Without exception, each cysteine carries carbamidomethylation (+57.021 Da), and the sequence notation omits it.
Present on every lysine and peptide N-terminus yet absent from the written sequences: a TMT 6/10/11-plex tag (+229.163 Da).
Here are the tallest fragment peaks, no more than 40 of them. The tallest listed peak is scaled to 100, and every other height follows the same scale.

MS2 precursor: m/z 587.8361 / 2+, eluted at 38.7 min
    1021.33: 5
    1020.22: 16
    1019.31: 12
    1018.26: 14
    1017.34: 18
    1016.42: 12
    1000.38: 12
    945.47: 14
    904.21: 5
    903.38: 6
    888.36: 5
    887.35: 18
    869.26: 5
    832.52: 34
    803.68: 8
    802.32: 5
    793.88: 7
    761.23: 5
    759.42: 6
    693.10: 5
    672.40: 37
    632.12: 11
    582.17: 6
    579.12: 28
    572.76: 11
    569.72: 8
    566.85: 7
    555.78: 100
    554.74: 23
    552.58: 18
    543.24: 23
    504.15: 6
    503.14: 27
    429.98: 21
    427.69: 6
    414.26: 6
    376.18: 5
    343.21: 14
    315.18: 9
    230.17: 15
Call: LAEESGLAR [0.99]
Mods: only the fixed ones
Molecular formula: C47[13C]4H88N13[15N]O17
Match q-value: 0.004
From protein: Zinc fingers and homeoboxes protein 1 (Zhx1, P70121)
Residues whose order the peaks leave open: G6-A8
Interpreted peaks: {"b4+": 672.40, "y8+": 832.52, "y5+": 503.14, "b3+": 543.24, "b1+": 343.21, "b8+": 1000.38, "y6+": 632.12, "a1+": 315.18, "b2+": 414.26, "b5+": 759.42, "y5+ isotope": 504.15, "y7+": 761.23}

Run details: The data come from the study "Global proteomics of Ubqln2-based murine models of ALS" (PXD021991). Species listed for the study: Homo sapiens and Mus musculus. Sample details: material: hippocampus; tmt channels: Ubqln2 knockout and wild type littermates mixed; method: TMT10-plex SPS-MS3, Orbitrap Fusion; fraction: 8. The protease used was trypsin. Peptide fragmentation: CID. Fragment m/z values are accurate only to about 0.5.